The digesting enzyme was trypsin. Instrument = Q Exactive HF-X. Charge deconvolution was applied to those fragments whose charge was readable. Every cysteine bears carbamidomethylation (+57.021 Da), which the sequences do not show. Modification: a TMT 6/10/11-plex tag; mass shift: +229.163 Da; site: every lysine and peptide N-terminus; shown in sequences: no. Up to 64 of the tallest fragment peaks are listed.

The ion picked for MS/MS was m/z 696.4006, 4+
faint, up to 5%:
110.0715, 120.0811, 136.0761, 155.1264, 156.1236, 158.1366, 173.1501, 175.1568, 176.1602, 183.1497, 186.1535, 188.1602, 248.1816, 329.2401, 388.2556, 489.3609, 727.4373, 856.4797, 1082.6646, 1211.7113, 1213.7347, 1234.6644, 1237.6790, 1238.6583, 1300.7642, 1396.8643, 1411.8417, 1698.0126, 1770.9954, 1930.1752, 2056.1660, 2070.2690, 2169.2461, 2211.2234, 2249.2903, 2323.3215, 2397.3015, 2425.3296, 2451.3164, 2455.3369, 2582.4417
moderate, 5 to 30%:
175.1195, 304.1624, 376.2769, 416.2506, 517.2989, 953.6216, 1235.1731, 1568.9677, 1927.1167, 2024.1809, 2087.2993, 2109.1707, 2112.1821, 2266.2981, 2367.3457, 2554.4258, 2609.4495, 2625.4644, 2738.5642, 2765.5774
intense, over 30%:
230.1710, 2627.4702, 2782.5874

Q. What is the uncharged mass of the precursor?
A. Neutral mass = 4 × (m/z − 1.00728) = 2781.573 Da.

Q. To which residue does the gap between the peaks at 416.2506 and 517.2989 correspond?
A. Here the gap is 101.0483, a match for threonine (T) with its residue mass of 101.0477.

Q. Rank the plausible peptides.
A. WTPLETQEKEEGYKK, 99%

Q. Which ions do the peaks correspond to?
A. 376.2769 is y1+; 953.6216 is y4+; 1082.6646 is y5+; 1211.7113 is y6+; 1568.9677 is y7+; 1698.0126 is y8+; 1927.1167 is y10+; 2056.1660 is y11+; 2169.2461 is y12+; 2266.2981 is y13+; 2367.3457 is y14+; 416.2506 is b1+; 517.2989 is b2+; 727.4373 is b4+; 856.4797 is b5+; 2249.2903 is y13-NH3+; 388.2556 is a1+; 2782.5874 is precursor+; 136.0761 is imm. Y; 230.1710 is intact tag

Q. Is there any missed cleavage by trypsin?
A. Missed cleavages: 2; C-terminal to K9 and K14.